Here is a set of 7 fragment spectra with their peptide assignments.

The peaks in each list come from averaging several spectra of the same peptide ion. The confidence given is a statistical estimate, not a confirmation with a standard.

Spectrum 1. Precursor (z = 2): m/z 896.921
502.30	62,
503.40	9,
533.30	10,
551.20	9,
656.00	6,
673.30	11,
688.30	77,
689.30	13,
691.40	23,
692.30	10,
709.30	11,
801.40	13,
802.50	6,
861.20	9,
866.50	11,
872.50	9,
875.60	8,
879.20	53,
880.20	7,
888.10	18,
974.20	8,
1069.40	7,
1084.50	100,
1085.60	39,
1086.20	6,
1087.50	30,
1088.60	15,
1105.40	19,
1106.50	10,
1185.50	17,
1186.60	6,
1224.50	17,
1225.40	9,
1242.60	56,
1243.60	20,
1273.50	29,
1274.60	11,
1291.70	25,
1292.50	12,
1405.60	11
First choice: ASQTYGTPDAIGEPTER
Assignment confidence: 99%
Mods: none; Chemical formula: C75H117N21O30; Calculated mass: 1791.8275 Da; Bonds covered: 8 of 16; Taxon: Schizosaccharomyces pombe
Fragment matches:
1084.50 → y10
688.30 → y6
502.30 → y4
1242.60 → y12
1085.60 → y10 M+1
1087.50 → b11-H2O
1273.50 → b13-H2O
1291.70 → b13
691.40 → b7-H2O
1243.60 → y12 M+1
1105.40 → b11
888.10 → parent-H2O²⁺
1185.50 → y11
1224.50 → y12-H2O
1088.60 → b11-H2O M+1
689.30 → y6 M+1
801.40 → y7
1292.50 → b13 M+1
1274.60 → b13-H2O M+1
709.30 → b7
1405.60 → y13
533.30 → b5-H2O
1106.50 → b11 M+1
872.50 → y8
551.20 → b5
1225.40 → y12-H2O M+1
503.40 → y4 M+1
802.50 → y7 M+1
1186.60 → y11 M+1

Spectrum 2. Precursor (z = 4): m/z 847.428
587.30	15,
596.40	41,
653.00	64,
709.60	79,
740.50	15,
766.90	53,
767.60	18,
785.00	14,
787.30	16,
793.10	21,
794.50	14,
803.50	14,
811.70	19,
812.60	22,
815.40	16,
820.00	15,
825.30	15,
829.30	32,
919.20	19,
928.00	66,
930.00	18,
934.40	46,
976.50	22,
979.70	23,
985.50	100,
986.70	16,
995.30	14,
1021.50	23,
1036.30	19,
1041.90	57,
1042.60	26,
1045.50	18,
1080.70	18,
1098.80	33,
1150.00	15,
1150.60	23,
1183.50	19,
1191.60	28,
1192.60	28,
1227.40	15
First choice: IAIPLHETASSAILDPEDDTFESPITAEYLK
Assignment confidence: 90%
Mods: none; Chemical formula: C152H236N34O53; Calculated mass: 3385.6817 Da; Bonds covered: 10 of 30; Taxon: Schizosaccharomyces pombe
Fragment matches:
985.50 → y17²⁺
709.60 → b14²⁺
928.00 → y16²⁺
653.00 → b13²⁺
1041.90 → y18²⁺
766.90 → b15²⁺
934.40 → y8
596.40 → b12²⁺
1098.80 → y19²⁺
1191.60 → b12
1150.60 → y10
1021.50 → y9
1183.50 → b22²⁺
1045.50 → b20²⁺
815.40 → b16²⁺
1227.40 → b23²⁺
995.30 → b19²⁺

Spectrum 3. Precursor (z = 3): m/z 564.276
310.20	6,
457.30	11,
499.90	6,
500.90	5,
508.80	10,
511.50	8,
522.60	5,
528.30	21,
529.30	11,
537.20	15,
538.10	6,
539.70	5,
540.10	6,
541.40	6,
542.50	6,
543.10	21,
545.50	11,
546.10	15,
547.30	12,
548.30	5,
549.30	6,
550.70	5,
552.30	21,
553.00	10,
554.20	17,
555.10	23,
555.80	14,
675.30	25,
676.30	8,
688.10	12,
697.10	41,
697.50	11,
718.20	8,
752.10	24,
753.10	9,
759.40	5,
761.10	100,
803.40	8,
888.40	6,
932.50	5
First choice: AVKPTDM[Oxidation]EQFAFYK
Assignment confidence: 99%
Mods: oxidation on M7; Chemical formula: C78H115N17O23S; Calculated mass: 1689.8072 Da; Bonds covered: 8 of 13; Taxon: Schizosaccharomyces pombe
Fragment matches:
761.10 → y12²⁺
697.10 → y11²⁺
675.30 → y5
752.10 → y12-H2O²⁺
528.30 → y4
457.30 → y3
508.80 → b9²⁺
803.40 → y6
676.30 → y5 M+1
310.20 → y2
499.90 → b9-H2O²⁺
888.40 → b8
759.40 → b7
932.50 → y7

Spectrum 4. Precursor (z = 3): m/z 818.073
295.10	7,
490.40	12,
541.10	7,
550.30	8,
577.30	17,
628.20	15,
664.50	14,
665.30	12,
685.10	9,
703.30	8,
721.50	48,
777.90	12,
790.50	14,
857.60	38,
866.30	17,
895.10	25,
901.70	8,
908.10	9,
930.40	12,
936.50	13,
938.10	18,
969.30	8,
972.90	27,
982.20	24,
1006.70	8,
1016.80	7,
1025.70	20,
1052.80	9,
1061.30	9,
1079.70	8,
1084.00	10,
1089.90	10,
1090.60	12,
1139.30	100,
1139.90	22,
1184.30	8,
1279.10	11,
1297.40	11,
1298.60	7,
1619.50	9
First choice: FFEAAEQLFTLGYTLGSSSEVR
Assignment confidence: 90%
Mods: none; Chemical formula: C112H166N26O36; Calculated mass: 2451.1958 Da; Bonds covered: 9 of 21; Taxon: Schizosaccharomyces pombe
Fragment matches:
1139.30 → b21²⁺
721.50 → y7
857.60 → b15-H2O²⁺
895.10 → b16²⁺
982.20 → b18²⁺
1025.70 → b19²⁺
577.30 → y5
664.50 → y6
936.50 → b8
490.40 → y4
1089.90 → b20²⁺
1079.70 → y20²⁺
1016.80 → b19-H2O²⁺
541.10 → y10-H2O²⁺
295.10 → b2

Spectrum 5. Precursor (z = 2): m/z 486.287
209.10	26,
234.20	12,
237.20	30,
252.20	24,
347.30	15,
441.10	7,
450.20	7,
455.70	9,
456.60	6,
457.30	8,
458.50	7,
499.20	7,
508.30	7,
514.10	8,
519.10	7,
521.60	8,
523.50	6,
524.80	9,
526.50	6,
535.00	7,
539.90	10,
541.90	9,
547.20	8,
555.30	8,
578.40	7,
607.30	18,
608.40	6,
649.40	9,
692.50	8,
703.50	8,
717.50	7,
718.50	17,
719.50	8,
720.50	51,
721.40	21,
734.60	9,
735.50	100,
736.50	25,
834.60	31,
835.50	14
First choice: HVLTFLNK
Assignment confidence: 90%
Mods: none; Chemical formula: C46H74N12O11; Calculated mass: 970.5600 Da; Bonds covered: 3 of 7; Taxon: Schizosaccharomyces pombe
Fragment matches:
735.50 → y6
834.60 → y7
237.20 → b2
209.10 → a2
736.50 → y6 M+1
718.50 → y6-NH3
835.50 → y7 M+1
521.60 → y4
719.50 → y6-NH3 M+1
717.50 → y6-H2O

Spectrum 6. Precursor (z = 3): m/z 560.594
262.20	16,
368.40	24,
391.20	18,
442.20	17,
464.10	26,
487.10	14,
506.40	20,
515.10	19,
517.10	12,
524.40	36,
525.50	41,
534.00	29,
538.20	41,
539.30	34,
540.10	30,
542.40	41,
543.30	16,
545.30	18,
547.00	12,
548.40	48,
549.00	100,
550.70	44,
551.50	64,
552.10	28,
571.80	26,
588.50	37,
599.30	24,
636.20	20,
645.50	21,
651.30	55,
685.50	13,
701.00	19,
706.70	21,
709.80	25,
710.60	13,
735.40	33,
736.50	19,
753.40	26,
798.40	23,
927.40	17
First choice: HLSPSEFENTFESR
Assignment confidence: 90%
Mods: none; Chemical formula: C73H106N20O26; Calculated mass: 1678.7587 Da; Bonds covered: 6 of 13; Taxon: Schizosaccharomyces pombe
Fragment matches:
651.30 → b6
538.20 → y4
753.40 → y6
571.80 → b10²⁺
464.10 → b8²⁺
709.80 → b12²⁺
798.40 → b7
645.50 → b11²⁺
506.40 → y8-H2O²⁺
701.00 → b12-H2O²⁺
515.10 → y8²⁺
391.20 → y3
442.20 → y7²⁺
927.40 → b8
262.20 → y2

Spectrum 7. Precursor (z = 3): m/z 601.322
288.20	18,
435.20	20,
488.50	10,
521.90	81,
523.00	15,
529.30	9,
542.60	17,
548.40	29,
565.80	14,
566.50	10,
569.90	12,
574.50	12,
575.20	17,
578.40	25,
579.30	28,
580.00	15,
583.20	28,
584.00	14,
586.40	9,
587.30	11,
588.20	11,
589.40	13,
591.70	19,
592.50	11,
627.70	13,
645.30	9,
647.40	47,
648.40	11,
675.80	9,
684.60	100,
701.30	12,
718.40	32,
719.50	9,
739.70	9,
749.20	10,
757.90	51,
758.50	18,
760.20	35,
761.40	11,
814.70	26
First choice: ASEFPLDPNLAVM[Oxidation]LIR
Assignment confidence: 90%
Mods: oxidation on M13; Chemical formula: C81H132N20O24S; Calculated mass: 1800.9444 Da; Bonds covered: 9 of 15; Taxon: Schizosaccharomyces pombe
Fragment matches:
684.60 → y12²⁺
521.90 → y9²⁺
757.90 → y13²⁺ or b14²⁺
647.40 → y5
718.40 → y6
548.40 → y4
579.30 → y10²⁺
814.70 → b15²⁺
578.40 → b11²⁺
435.20 → b4
288.20 → y2
701.30 → b13²⁺
648.40 → y5 M+1
645.30 → b6
719.50 → y6 M+1

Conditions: This sample is of Schizosaccharomyces pombe origin. Fragmentation by CID. Fragment tolerance: 0.5 m/z.